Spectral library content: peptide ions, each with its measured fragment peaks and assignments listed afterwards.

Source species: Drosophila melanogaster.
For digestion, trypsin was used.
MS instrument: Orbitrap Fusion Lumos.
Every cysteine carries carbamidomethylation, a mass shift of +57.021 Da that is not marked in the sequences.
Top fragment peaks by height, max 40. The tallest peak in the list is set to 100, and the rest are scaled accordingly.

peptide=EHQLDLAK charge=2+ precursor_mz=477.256
129.101   14 [y1-18]
130.085   11 [y1-17]
136.075   7
147.112   21 [y1]
201.122   11 [y2-17]
218.149   16 [y2]
221.102   17
235.143   5
249.097   33 [b2-18]
250.086   6
267.108   27 [b2]
331.233   19 [y3]
363.699   5
377.156   21 [b3-18]
395.171   9 [b3]
425.257   9
446.260   13 [y4]
468.750   10
490.239   6 [b4-18]
524.323   7
559.342   26 [y5]
588.240   5
605.266   45 [b5-18]
623.276   14 [b5]
669.390   10 [y6-18]
670.376   26 [y6-17]
687.400   53 [y6]
690.324   25
718.348   14 [b6-18]
726.383   27
736.358   13 [b6]
789.380   6 [b7-18]
807.396   6 [b7]
824.463   52 [y7]
825.438   5
835.382   5
853.376   6
918.470   28
935.491   100
953.505   29 [parent]
Estimated confidence: 0.99

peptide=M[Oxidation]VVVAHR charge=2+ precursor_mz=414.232
99.107   3
104.459   3
110.071   11 [Imm-H]
128.070   4
129.102   34
130.085   13
136.075   48
147.112   24
149.257   4
155.118   14
175.118   20 [y1]
181.097   21
182.097   5
219.116   46 [a2]
247.110   24 [b2]
290.636   6
291.182   7 [y5^2]
310.176   10
312.175   7 [y2]
346.182   10 [b3]
382.222   34
383.214   28 [y3]
431.235   22
432.232   9
482.284   68 [y4]
502.273   46
552.295   13
568.285   10
581.353   100 [y5]
628.339   17
663.306   26
680.406   19
690.402   46
691.392   16
Estimated confidence: 0.99